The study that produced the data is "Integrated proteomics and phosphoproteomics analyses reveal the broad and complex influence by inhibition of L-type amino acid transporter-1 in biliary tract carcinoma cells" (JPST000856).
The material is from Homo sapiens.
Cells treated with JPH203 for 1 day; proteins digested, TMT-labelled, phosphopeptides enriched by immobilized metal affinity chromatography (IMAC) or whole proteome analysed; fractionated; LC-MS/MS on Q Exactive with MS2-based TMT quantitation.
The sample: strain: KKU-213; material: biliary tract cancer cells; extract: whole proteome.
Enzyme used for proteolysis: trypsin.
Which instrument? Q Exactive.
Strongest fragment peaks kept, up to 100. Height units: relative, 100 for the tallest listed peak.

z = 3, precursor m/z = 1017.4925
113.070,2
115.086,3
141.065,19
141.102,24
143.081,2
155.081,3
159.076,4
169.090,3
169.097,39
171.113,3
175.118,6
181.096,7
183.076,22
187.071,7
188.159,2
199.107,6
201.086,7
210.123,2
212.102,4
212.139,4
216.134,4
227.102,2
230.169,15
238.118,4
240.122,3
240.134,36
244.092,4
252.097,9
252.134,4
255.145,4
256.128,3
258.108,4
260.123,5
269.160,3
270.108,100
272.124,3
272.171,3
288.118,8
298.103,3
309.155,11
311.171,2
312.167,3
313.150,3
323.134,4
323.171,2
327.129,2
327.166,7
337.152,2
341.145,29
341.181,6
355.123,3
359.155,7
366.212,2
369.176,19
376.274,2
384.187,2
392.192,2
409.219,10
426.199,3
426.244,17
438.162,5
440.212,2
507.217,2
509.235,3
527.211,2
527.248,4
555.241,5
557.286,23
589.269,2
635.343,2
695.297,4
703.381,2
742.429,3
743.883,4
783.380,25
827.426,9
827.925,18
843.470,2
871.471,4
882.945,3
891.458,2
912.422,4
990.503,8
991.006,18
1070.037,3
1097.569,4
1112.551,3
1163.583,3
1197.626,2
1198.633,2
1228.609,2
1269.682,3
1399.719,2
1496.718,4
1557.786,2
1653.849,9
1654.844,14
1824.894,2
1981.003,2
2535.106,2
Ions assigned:
175.118 y1+
272.171 y2+
426.244 y4+
557.286 y5+
783.380 y7+
392.192 y7++
912.422 y8+
1269.682 y9+
635.343 y9++
1653.849 y13+
827.426 y13++
891.458 y14++
990.503 y16++
201.086 b2+
288.118 b3+
359.155 b4+
527.248 b6+
255.145 y2-NH3+
312.167 y3-NH3+
409.219 y4-NH3+
882.945 y14-NH3++
183.076 b2-H2O+
270.108 b3-H2O+
341.145 b4-H2O+
509.235 b6-H2O+
260.123 a3+
115.086 int AA-CO
141.065 int AS-H2O
141.102 int AP-CO
143.081 int AA
155.081 int PG
159.076 int AS
169.097 int AP
171.113 int TP-CO
181.096 int TP-H2O
187.071 int EG
199.107 int TP
227.102 int EP
238.118 int SAP-H2O
240.134 int APA
244.092 int GEG
252.134 int PGP
256.128 int SAP
258.108 int AEG
272.124 int AAE
309.155 int PTQ-H2O
311.171 int APAA
327.166 int PTQ
369.176 int PAAE
384.187 int QPAS
426.199 int PAAEG
555.241 int PAAEGE
703.381 int SEK[TMT6plex]E
742.429 int PASEK[TMT6plex]
871.471 int PASEK[TMT6plex]E
230.169 tag ion
1654.844 y13+ M+1
Peptide matches:
* [Acetyl]-SASAPAAEGEGTPTQPASEK[TMT6plex]EPEMPGPR 99%
Modifications: acetylation on the N-terminus and a TMT 6/10/11-plex tag on K20
Elemental formula: C125[13C]4H205N34[15N]O48S
Calculated monoisotopic mass: 3049.4501 Da
Mass error: +1.8 ppm
Cleavages seen: 14 of 27
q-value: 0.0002
Protein's organism: Homo sapiens
Measured neutral mass: 3049.456 Da
Order taken from the database: S1-A2, P5-A6, A7-T12, P13-T14, P16-E19, P22-E23, P25-G26